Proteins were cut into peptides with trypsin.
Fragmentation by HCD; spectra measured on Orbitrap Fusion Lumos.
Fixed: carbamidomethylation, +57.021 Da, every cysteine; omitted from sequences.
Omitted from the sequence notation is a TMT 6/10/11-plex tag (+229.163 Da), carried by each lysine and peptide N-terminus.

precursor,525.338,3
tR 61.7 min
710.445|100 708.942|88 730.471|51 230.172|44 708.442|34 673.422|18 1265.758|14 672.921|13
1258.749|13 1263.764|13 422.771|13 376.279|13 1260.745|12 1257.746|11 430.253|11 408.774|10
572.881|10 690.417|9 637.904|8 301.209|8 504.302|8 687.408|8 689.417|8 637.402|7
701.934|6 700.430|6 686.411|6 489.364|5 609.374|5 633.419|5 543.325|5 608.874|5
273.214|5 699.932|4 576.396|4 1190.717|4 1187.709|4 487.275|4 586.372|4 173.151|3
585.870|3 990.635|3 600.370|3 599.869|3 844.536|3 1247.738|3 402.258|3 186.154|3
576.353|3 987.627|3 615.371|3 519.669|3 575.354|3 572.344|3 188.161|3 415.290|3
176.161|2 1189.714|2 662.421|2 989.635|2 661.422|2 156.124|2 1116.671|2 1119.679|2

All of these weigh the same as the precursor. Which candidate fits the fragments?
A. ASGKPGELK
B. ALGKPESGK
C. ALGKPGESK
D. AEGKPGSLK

Final answer: D, AEGKPGSLK. Matched b and y ions stand at 6 for A, 4 for B, 4 for C and 14 for D.

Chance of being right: 99%
Peak labels: intact tag at 230.172; a1 at 273.214; b1 at 301.209; y1 at 376.279; a2 at 402.258; b4^2 at 422.771; b2 at 430.253; b3 at 487.275; y2 at 489.364; b7^2 at 543.325; y7^2 at 572.881; y3 at 576.396; b8^2 at 599.869; b8^2 M+1 at 600.370; y4 at 633.419; y8^2 at 637.402; y8^2 M+1 at 637.904; y5 at 730.471; b4 at 844.536